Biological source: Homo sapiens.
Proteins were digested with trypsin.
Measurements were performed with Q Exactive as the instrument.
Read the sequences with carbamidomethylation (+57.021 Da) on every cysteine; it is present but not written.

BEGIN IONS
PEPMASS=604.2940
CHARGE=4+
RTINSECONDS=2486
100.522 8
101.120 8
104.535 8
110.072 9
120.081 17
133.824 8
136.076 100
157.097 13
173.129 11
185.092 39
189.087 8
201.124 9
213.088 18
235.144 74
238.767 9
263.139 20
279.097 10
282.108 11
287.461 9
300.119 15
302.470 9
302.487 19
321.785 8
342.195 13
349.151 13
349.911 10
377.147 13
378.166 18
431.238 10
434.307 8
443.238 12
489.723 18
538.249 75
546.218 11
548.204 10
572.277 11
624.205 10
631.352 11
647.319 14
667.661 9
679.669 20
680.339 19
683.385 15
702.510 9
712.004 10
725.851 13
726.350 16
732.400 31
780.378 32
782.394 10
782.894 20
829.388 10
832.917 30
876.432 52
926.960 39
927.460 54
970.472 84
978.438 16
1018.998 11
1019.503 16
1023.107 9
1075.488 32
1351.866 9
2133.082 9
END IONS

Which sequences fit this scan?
{"VYDPSTSTLNVRWDHAEGNPR": "99%"}

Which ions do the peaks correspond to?
110.07: Imm-H, 136.08: Imm-Y, 157.10: int PS-CO, 185.09: int PS, 189.09: int ST, 213.09: int DP, 235.14: a2, 263.14: b2, 279.10: int YD, 282.11: int DPS-H2O, 300.12: int DPS, 378.17: b3, 443.24: y4, 572.28: y5, 647.32: y17^3, 679.67: y18^3, 725.85: y12^2, 726.35: y12^2 M+1, 780.38: y7, 782.39: y13^2, 832.92: y14^2, 876.43: y15^2, 926.96: y16^2, 927.46: y16^2 M+1, 970.47: y17^2, 1019.00: y18^2, 1019.50: y18^2 M+1

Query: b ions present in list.
b2 and b3.

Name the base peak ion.
m/z 136.076 is identified as Imm-Y, representing the immonium ion of tyrosine.